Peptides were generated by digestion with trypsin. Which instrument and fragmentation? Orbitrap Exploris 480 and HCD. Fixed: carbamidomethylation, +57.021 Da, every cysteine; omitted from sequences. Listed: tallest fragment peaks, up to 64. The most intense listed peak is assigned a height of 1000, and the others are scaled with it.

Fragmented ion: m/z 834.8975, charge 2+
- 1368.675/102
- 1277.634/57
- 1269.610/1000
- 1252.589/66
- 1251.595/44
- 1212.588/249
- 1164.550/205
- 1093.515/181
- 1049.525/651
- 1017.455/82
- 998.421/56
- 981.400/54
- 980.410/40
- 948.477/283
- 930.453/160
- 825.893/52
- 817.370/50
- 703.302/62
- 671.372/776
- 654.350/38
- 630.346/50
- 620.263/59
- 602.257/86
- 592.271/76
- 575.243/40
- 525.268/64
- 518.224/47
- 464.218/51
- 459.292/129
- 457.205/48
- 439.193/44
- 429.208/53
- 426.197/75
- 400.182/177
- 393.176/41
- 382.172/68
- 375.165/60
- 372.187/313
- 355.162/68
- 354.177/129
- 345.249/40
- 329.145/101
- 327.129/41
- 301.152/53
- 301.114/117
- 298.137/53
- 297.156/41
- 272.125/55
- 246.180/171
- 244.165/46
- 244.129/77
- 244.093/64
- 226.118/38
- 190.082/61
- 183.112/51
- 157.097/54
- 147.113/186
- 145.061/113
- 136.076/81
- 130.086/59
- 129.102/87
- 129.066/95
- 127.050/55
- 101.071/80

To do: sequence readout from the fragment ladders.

Precursor record: m/z 834.8975 | charge 2+ | neutral mass 1667.780 Da.

The y ladder begins at 19.018 (water plus a proton) and is read from the C-terminus:
y1 147.113: +128.095 = K
y2 246.180: +99.067 = V
y3 345.249: +99.069 = V
y4 459.292: +114.043 = N
y6 671.372: +212.080 = a gap (could be D + P, in either order)
y8 948.477: +277.105 = a gap (could be N + Y, in either order)
y9 1049.525: +101.048 = T
y10 1212.588: +163.063 = Y
y11 1269.610: +57.022 = G
y12 1368.675: +99.065 = V
What is left from the last y ion to MH+: 300.11 = a gap (could be H + Y, or N + W, in either order)

The b-ion series, read from the N-terminus, with a start of 1.007 (one proton):
b(n) 129.066: +128.059 = a gap (could be Q, or A + G, in either order)
b(n) 244.093: +115.027 = a mass that would fit D
b(n) 301.114: +57.021 = G
b(n) 400.182: +99.068 = V
b(n) 457.205: +57.023 = G
b(n) 620.263: +163.058 = Y
b(n) 998.421: +378.158 = a gap, not read here

The steps fix {128.059}{115.027}GVGYT{277.105}{212.080}NVVK, where a mass stands for residues that they leave open.

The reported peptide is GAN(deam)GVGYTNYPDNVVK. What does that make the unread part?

128.059: GA, 128.059 by calculation
115.027: N(deam), 115.027 by calculation
277.105: NY, 277.106 by calculation
212.080: PD, 212.080 by calculation
Whole peptide: calculated 1667.779 Da, measured 1667.780.

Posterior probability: 98%
What each peak is:
ion	m/z
y1	147.113
y2	246.180
y3	345.249
y4	459.292
y6	671.372
y8	948.477
y9	1049.525
y9²⁺	525.268
y10	1212.588
y11	1269.610
y12	1368.675
b2	129.066
b3	244.093
b4	301.114
b5	400.182
b6	457.205
b7	620.263
b10	998.421
y1-H2O	129.102
y1-NH3	130.086
y6-NH3	654.350
y11-H2O	1251.595
y11-NH3	1252.589
b5-H2O	382.172
b6-H2O	439.193
b7-H2O	602.257
b8-H2O	703.302
b10-H2O	980.410
b10-NH3	981.400
a2	101.071
a5	372.187
a6	429.208
a7	592.271
parent-H2O²⁺	825.893
int GV	157.097
int N(deam)GV	272.125
int PDN	327.129
int DNV	329.145
int NYP	375.165
int PDNV	426.197
imm Y	136.076